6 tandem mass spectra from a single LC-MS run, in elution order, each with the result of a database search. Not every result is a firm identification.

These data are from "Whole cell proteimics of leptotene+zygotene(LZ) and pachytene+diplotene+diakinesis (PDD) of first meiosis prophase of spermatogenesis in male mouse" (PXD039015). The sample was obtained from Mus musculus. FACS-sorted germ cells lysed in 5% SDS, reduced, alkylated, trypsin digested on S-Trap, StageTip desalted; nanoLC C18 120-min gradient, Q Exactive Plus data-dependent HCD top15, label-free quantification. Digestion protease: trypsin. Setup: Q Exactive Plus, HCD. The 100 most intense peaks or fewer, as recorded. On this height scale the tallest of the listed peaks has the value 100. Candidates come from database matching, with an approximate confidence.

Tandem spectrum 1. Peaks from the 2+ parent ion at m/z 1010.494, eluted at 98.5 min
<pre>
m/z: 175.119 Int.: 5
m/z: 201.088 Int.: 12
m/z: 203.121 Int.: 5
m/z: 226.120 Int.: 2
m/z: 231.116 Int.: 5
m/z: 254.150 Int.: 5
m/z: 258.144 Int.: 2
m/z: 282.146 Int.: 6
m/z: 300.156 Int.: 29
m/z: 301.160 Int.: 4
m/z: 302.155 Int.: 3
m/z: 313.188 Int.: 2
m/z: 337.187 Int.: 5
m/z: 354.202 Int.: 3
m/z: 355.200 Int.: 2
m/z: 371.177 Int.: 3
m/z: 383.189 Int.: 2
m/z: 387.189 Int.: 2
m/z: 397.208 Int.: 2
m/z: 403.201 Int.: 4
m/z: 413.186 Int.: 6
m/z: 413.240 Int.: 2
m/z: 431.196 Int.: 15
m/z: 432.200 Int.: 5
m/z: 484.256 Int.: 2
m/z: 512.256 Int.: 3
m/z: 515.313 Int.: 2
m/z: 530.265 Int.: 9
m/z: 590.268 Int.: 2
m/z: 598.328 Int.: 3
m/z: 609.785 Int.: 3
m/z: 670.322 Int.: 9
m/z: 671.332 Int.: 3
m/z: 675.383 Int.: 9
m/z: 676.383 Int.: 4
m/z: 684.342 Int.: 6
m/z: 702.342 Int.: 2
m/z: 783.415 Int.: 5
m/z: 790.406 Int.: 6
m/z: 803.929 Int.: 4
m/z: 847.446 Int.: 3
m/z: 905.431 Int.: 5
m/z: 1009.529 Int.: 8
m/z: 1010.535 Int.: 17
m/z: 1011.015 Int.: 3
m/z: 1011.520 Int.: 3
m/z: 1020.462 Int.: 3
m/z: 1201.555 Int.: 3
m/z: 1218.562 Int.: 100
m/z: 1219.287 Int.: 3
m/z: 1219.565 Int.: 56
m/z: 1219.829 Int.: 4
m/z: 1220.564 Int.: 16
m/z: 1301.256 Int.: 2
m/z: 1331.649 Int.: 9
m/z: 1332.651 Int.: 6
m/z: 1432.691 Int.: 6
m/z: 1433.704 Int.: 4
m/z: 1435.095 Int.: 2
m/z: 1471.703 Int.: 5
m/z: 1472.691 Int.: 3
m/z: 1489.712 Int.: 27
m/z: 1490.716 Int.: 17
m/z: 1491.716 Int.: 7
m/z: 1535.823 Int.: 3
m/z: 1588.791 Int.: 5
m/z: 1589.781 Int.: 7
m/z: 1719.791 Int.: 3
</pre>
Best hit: EAVMVGTIPTDDDQATTVR as its M+1 isotope
How sure: 99%
What each peak is: 175.119 [y(1)], 201.088 [b(2)], 203.121 [internal VM-28], 231.116 [internal VM], 258.144 [internal VGT], 282.146 [b(3)-18], 300.156 [b(3)], 301.160 [b(3) isotope], 302.155 [internal AVM], 403.201 [a(4)], 413.186 [b(4)-18], 413.240 [internal TIPT], 431.196 [b(4)], 432.200 [b(4) isotope], 512.256 [b(5)-18], 530.265 [b(5)], 609.785 [y(11)^2+], 670.322 [b(7)-18], 675.383 [y(6)], 676.383 [y(6) isotope], 783.415 [b(8)-18], 790.406 [y(7)], 905.431 [y(8)], 1020.462 [y(9)], 1218.562 [y(11)], 1219.565 [y(11) isotope], 1220.564 [y(11) 2nd isotope], 1331.649 [y(12)], 1332.651 [y(12) isotope], 1432.691 [y(13)], 1433.704 [y(13) isotope], 1471.703 [y(14)-18], 1489.712 [y(14)], 1490.716 [y(14) isotope], 1491.716 [y(14) 2nd isotope], 1588.791 [y(15)], 1589.781 [y(15) isotope]

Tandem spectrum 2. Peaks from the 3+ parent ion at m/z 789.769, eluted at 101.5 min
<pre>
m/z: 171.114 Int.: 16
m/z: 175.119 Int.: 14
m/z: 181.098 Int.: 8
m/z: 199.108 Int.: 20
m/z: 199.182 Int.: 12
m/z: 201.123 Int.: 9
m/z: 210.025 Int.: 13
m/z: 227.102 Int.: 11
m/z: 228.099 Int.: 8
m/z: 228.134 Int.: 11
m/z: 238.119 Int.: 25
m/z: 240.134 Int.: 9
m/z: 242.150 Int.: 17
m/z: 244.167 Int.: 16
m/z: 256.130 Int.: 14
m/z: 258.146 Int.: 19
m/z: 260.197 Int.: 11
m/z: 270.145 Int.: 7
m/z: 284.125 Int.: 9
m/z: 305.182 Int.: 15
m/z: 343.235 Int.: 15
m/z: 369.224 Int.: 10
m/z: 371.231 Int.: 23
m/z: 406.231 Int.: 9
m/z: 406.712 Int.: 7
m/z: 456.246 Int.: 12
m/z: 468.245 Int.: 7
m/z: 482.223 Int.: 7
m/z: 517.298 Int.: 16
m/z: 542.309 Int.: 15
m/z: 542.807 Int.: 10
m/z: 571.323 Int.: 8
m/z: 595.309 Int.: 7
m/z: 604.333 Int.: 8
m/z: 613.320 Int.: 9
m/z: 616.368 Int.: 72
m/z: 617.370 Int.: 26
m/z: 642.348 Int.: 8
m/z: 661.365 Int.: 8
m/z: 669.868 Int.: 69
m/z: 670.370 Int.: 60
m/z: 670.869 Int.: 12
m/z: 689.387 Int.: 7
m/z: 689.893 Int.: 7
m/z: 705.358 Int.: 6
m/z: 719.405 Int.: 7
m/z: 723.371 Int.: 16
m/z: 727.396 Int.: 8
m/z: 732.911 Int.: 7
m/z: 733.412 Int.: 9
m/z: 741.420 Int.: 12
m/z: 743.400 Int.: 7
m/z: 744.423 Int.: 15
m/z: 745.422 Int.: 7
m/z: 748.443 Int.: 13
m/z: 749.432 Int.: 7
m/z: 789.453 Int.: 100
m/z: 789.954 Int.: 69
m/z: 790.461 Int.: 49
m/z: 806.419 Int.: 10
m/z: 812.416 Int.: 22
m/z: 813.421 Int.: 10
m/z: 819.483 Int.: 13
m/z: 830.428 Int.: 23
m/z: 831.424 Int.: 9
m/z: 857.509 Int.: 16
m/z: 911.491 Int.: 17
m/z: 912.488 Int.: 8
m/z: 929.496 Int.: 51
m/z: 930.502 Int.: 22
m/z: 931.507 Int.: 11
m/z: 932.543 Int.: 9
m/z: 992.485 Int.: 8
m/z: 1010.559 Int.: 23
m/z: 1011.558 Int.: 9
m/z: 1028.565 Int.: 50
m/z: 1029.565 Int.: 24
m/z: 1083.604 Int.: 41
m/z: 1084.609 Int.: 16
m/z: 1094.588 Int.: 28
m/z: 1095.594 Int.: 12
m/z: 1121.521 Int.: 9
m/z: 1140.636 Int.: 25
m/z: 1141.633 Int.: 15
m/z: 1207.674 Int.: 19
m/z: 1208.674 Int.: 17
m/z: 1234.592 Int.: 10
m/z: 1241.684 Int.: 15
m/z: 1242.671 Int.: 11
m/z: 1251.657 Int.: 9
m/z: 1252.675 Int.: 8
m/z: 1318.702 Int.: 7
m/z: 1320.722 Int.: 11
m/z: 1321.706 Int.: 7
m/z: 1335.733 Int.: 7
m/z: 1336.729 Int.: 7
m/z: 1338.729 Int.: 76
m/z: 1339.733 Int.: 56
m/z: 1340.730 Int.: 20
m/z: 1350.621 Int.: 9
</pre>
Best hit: SSIKTPESVVPTGPELQPLTSAK as its M+1 isotope
How sure: 99%
What each peak is: 171.114 [internal TP-28], 181.098 [internal TP-18], 199.108 [internal TP], 201.123 [y(2)-17], 227.102 [internal PE], 238.119 [internal PTG-18], 242.150 [internal LQ], 256.130 [internal PTG], 270.145 [b(3)-18], 284.125 [internal GPE], 305.182 [y(3)], 343.235 [internal IKT], 406.231 [y(4)], 406.712 [b(8)-18^2+], 456.246 [b(9)-18^2+], 468.245 [internal PELQ], 482.223 [internal PTGPE], 517.298 [b(5)], 542.309 [y(10)^2+], 542.807 [y(10)^2+ isotope], 595.309 [internal PTGPEL], 616.368 [y(6)], 617.370 [y(6) isotope], 642.348 [b(13)^2+], 669.868 [y(13)^2+], 670.370 [y(13)^2+ isotope], 670.869 [y(13)^2+ 2nd isotope], 719.405 [y(14)^2+], 727.396 [y(7)-17], 743.400 [b(7)], 744.423 [y(7)], 745.422 [y(7) isotope], 812.416 [b(8)-18], 813.421 [b(8)-18 isotope], 830.428 [b(8)], 831.424 [b(8) isotope], 857.509 [y(8)], 911.491 [b(9)-18], 912.488 [b(9)-18 isotope], 929.496 [b(9)], 930.502 [b(9) isotope], 931.507 [b(9) 2nd isotope], 1010.559 [b(10)-18], 1011.558 [b(10)-18 isotope], 1028.565 [b(10)], 1029.565 [b(10) isotope], 1083.604 [y(10)], 1084.609 [y(10) isotope], 1140.636 [y(11)], 1141.633 [y(11) isotope], 1241.684 [y(12)], 1320.722 [y(13)-18], 1321.706 [y(13)-17], 1338.729 [y(13)], 1339.733 [y(13) isotope], 1340.730 [y(13) 2nd isotope]

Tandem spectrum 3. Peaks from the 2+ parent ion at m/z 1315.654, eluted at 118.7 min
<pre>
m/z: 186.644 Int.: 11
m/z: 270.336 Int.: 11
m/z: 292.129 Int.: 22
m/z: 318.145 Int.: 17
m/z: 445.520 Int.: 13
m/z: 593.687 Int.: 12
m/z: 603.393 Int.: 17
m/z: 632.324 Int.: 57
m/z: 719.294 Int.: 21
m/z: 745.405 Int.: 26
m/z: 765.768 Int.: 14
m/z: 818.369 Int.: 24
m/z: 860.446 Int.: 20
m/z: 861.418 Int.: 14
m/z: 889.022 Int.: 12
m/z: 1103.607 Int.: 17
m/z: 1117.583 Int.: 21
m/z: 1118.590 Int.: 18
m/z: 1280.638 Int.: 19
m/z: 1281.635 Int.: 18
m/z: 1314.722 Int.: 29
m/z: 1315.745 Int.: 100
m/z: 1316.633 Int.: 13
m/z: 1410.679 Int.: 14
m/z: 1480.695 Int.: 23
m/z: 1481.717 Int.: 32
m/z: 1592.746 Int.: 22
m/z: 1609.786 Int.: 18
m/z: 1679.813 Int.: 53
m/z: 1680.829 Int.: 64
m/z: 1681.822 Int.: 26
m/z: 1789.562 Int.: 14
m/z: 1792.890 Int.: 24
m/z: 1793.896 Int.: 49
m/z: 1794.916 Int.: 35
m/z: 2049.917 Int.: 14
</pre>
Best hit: ATYQDGTVIAQAEYGTVDIGEEVAK as its M+2 isotope
How sure: 90%
What each peak is: 292.129 [internal YQ], 318.145 [b(3)-18], 632.324 [y(6)], 719.294 [b(7)-18], 745.405 [y(7)], 818.369 [b(8)-18], 860.446 [y(8)], 1117.583 [y(11)], 1118.590 [y(11) isotope], 1280.638 [y(12)], 1281.635 [y(12) isotope], 1480.695 [y(14)], 1679.813 [y(16)], 1680.829 [y(16) isotope], 1681.822 [y(16) 2nd isotope], 1792.890 [y(17)], 1793.896 [y(17) isotope]

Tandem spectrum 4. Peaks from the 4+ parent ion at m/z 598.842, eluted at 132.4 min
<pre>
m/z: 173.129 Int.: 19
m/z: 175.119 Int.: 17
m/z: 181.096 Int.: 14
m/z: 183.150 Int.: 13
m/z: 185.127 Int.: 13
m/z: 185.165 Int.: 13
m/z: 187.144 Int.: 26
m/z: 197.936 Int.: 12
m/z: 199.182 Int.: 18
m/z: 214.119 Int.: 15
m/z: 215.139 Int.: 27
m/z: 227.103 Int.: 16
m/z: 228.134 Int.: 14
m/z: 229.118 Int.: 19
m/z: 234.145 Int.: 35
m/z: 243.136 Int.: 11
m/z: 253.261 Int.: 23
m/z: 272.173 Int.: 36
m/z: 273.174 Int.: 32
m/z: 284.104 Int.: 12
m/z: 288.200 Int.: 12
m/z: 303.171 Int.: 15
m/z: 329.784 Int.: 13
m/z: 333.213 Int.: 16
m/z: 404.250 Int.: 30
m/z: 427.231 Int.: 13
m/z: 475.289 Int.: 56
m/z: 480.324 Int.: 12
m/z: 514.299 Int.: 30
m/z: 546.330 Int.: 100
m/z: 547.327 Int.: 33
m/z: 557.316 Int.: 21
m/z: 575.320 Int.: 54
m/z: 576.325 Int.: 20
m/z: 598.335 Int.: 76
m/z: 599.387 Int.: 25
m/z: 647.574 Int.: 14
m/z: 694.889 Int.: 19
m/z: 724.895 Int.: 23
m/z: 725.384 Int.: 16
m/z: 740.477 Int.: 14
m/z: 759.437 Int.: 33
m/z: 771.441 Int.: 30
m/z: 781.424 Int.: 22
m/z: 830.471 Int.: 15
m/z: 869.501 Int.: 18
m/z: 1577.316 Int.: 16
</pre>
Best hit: KALFDPVSFSKDLLAGGVAAAVSK as its M+1 isotope
How sure: 90%
What each peak is: 185.127 [internal AL], 214.119 [internal GGV], 228.134 [internal GVA], 229.118 [internal DL], 234.145 [y(2)], 333.213 [y(3)], 404.250 [y(4)], 475.289 [y(5)], 546.330 [y(6)], 547.327 [a(5)], 557.316 [b(5)-18], 575.320 [b(5)], 576.325 [b(5) isotope], 724.895 [b(13)^2+], 759.437 [y(9)], 771.441 [b(7)], 830.471 [y(10)]

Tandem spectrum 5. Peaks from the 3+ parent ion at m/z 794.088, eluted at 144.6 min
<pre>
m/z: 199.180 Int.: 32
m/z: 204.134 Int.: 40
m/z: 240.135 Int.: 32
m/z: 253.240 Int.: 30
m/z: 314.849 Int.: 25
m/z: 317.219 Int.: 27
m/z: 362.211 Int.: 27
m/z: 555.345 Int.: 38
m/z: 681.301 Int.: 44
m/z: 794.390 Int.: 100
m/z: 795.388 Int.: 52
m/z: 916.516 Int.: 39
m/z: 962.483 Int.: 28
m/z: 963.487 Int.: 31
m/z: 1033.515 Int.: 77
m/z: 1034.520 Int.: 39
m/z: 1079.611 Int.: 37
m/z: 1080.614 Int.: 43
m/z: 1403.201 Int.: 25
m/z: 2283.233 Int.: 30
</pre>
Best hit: (+27.99)-HLVMGDIPAAVNAFQEAASLLGK
How sure: 35%
What each peak is: 204.134 [y(2)], 240.135 [internal PAA], 317.219 [y(3)], 681.301 [b(6)], 916.516 [y(9)], 962.483 [b(9)], 963.487 [b(9) isotope], 1033.515 [b(10)], 1034.520 [b(10) isotope]

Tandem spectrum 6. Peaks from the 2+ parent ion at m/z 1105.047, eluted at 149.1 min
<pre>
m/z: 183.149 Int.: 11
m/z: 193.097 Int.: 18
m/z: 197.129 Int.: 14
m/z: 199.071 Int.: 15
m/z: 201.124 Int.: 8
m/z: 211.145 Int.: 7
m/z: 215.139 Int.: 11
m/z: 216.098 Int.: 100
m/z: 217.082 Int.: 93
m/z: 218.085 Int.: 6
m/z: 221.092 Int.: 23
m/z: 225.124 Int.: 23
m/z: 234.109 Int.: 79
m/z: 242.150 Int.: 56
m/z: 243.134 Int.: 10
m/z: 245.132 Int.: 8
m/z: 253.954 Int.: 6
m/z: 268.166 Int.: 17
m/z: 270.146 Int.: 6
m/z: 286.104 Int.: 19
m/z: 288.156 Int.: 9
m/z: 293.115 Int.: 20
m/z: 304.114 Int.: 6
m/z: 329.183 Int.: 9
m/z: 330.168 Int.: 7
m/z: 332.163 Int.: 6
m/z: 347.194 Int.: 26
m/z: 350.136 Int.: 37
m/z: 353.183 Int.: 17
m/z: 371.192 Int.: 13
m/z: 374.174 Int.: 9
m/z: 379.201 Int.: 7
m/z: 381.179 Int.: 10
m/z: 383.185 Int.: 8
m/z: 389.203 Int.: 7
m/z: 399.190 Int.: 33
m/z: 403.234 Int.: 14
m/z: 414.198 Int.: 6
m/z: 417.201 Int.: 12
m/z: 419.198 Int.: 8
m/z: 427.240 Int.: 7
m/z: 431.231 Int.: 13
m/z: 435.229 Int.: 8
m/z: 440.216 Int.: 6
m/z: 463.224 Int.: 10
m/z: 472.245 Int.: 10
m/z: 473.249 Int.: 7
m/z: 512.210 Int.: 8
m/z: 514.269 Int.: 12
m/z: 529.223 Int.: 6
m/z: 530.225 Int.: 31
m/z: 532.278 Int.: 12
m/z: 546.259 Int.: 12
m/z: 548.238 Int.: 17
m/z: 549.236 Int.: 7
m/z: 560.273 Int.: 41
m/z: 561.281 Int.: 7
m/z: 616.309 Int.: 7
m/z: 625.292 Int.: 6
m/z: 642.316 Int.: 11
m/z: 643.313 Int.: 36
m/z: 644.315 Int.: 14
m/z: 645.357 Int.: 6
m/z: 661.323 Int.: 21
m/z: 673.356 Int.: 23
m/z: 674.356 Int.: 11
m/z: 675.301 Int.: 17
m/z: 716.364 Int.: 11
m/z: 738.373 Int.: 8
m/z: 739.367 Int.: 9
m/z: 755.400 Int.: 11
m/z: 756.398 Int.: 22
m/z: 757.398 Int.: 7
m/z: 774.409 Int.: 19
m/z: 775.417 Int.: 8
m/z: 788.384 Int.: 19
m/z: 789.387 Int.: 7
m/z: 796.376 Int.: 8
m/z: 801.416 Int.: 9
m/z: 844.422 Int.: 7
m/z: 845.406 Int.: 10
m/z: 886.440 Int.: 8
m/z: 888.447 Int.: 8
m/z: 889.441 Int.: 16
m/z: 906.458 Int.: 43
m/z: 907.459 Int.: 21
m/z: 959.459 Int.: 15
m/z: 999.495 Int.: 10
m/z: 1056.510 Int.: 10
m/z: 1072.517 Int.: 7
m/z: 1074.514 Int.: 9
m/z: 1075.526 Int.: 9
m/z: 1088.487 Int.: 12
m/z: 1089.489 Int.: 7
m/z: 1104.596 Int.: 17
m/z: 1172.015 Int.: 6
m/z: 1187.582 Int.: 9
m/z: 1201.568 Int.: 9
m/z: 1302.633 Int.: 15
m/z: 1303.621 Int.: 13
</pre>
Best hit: ESSLMLLDQGLDPLGYEIQS as its M+1 isotope
How sure: 99%
What each peak is: 183.149 [internal PL-28], 193.097 [internal GY-28], 199.071 [b(2)-18], 201.124 [internal SL], 211.145 [internal PL], 215.139 [internal EI-28], 216.098 [y(2)-18], 217.082 [b(2)], 218.085 [b(2) isotope], 221.092 [internal GY], 225.124 [internal EI-18], 234.109 [y(2)], 242.150 [internal IQ], 243.134 [internal EI], 245.132 [internal LM], 268.166 [internal PLG], 270.146 [internal SSL-18], 286.104 [b(3)-18], 288.156 [internal SSL], 293.115 [internal YE], 304.114 [b(3)], 329.183 [y(3)-18], 330.168 [y(3)-17], 332.163 [internal SLM], 347.194 [y(3)], 350.136 [internal GYE], 353.183 [internal EIQ-18], 371.192 [internal EIQ], 389.203 [a(4)], 399.190 [b(4)-18], 414.198 [internal LDQG], 417.201 [b(4)], 419.198 [internal SSLM], 431.231 [internal PLGY], 530.225 [b(5)-18], 548.238 [b(5)], 549.236 [b(5) isotope], 560.273 [internal PLGYE], 561.281 [internal PLGYE isotope], 643.313 [b(6)-18], 644.315 [b(6)-18 isotope], 661.323 [b(6)], 673.356 [internal PLGYEI], 674.356 [internal PLGYEI isotope], 756.398 [b(7)-18], 757.398 [b(7)-18 isotope], 774.409 [b(7)], 775.417 [b(7) isotope], 888.447 [y(8)-18], 889.441 [b(8)], 906.458 [y(8)], 907.459 [y(8) isotope], 999.495 [b(9)-18], 1056.510 [b(10)-18], 1074.514 [b(10)], 1075.526 [b(10) isotope], 1187.582 [b(11)], 1302.633 [b(12)]